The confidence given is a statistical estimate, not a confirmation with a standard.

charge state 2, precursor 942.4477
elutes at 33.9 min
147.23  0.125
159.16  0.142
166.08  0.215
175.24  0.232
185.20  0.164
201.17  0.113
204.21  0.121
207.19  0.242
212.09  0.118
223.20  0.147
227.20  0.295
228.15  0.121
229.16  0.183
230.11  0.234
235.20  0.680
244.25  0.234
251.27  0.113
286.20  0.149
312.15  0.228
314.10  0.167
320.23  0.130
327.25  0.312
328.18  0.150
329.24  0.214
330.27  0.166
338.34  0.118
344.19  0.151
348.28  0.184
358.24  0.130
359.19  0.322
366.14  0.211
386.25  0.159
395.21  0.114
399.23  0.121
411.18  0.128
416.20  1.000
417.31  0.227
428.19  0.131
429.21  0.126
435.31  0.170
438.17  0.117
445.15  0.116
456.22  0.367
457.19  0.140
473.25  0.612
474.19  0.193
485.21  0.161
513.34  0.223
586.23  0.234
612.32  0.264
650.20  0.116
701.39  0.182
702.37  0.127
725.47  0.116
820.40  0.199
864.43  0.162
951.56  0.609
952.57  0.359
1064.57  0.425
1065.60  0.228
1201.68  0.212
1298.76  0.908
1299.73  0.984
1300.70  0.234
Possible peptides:
#1 [Acetyl]-SDNNLPHISYGLDSPGR - 99%
Elemental formula: C80H122N24O29
Theoretical neutral mass: 1882.8810 Da
Error: -0.1 ppm
Cleavages seen: 11 of 16
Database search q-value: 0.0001
From protein: E3 ubiquitin-protein ligase MARCHF5 (LOC552063, A0A7M7L380)
Observed mass: 1882.881 Da
Stretches of unproven order: S1-N3, G11-D13, P15-G16
Peaks accounted for: y1 at 175.24 | y3 at 329.24 | y4 at 416.20 | y7 at 701.39 | y8 at 864.43 | y9 at 951.56 | y10 at 1064.57 | y11 at 1201.68 | y12 at 1298.76 | b3 at 359.19 | b4 at 473.25 | b5 at 586.23 | b7 at 820.40 | y4-NH3 at 399.23 | y5-H2O at 513.34 | b2-H2O at 227.20 | b4-NH3 at 456.22 | a4 at 445.15 | y4 iso1 at 417.31 | b4-NH3 iso1 at 457.19 | b4 iso1 at 474.19 | y9 iso1 at 952.57 | y10 iso1 at 1065.60

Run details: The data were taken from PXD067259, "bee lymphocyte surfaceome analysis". Sample from Apis mellifera. Sample conditions: material: hemocytes; extract: cell-surface tryptic shaving peptides. Proteolysis was carried out with trypsin. Instrument: Orbitrap Exploris 240 (fragmentation by HCD). Low-resolution MS/MS; allow 0.5 m/z on fragment masses.